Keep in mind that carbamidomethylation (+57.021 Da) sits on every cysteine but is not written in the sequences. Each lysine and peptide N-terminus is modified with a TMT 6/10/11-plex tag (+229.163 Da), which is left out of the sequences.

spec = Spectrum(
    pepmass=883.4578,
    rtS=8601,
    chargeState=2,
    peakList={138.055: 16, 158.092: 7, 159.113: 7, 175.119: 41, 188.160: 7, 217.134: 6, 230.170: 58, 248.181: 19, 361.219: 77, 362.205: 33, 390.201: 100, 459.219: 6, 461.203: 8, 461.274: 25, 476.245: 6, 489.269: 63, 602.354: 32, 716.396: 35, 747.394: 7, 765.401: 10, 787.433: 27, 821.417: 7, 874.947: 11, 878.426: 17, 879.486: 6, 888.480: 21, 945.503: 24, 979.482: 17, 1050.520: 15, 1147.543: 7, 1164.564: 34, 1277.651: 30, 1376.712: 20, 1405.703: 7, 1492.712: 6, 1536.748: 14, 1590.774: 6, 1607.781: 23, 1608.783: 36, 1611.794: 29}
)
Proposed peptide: CVINATGPFTDSVR
Probability: 99%
Mods: only the fixed ones | Theoretical neutral mass: 1764.9032 Da | Explained intensity: 77% | Bond coverage: 10 of 13 | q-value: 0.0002 | Taxon: Homo sapiens | Stretches of unproven order: P8-T10, S12-V13
Peak annotations: y1 = 175.119, y3 = 361.219, y4 = 476.245, y7 = 821.417, y9 = 979.482, y10 = 1050.520, y11 = 1164.564, y12 = 1277.651, y13 = 1376.712, b1 = 390.201, b2 = 489.269, b3 = 602.354, b4 = 716.396, b5 = 787.433, b6 = 888.480, b7 = 945.503, b11 = 1405.703, y1-NH3 = 158.092, y4-NH3 = 459.219, y11-NH3 = 1147.543, a1 = 362.205, a2 = 461.274, p-NH3++ = 874.947, PFTD internal = 461.203, whole tag = 230.170

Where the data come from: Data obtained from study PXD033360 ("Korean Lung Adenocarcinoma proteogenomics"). The sample analysed here came from Homo sapiens. Experimental condition: material: lung tissue; clinical group: never-smoker lung adenocarcinoma without EGFR or ALK alteration; extract: tryptic peptides, high-pH reversed-phase fraction, global proteome; fraction: 1. Protease used: trypsin. Recorded with HCD fragmentation (instrument: Q Exactive).